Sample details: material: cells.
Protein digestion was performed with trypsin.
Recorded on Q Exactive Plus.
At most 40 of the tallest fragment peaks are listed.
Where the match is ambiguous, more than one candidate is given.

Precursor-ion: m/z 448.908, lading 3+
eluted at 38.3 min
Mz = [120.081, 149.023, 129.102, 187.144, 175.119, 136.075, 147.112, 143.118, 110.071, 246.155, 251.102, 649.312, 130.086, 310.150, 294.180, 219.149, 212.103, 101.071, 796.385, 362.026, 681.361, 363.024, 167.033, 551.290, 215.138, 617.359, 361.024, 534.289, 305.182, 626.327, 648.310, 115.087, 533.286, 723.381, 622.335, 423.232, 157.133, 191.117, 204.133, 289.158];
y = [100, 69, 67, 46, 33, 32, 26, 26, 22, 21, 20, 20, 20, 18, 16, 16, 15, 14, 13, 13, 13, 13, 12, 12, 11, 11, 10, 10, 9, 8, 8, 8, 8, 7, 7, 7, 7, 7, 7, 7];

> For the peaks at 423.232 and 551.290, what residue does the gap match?
The observed gap, 128.058, agrees with the residue mass of glutamine (Q), 128.059.

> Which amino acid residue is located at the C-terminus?
K (lysine).

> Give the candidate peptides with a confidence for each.
- ATHLQAPNFAFK (very strong)

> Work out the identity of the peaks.
101.07 -> Imm-Q, 110.07 -> Imm-H, 120.08 -> Imm-F, 129.10 -> y1-H2O, 130.09 -> y1-NH3, 147.11 -> y1, 294.18 -> y2, 310.15 -> b3, 423.23 -> b4, 533.29 -> b5-H2O, 551.29 -> b5, 622.34 -> b6, 626.33 -> y5, 723.38 -> y6

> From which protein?
AMP-dependent synthetase/ligase domain-containing protein (PHATRDRAFT_41238, B7GDP1), residues 277 to 288.

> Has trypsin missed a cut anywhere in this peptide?
Zero.

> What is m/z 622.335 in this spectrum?
That's b6 at m/z 622.335, in other words the first 6 residues (ATHLQA), charge 1+.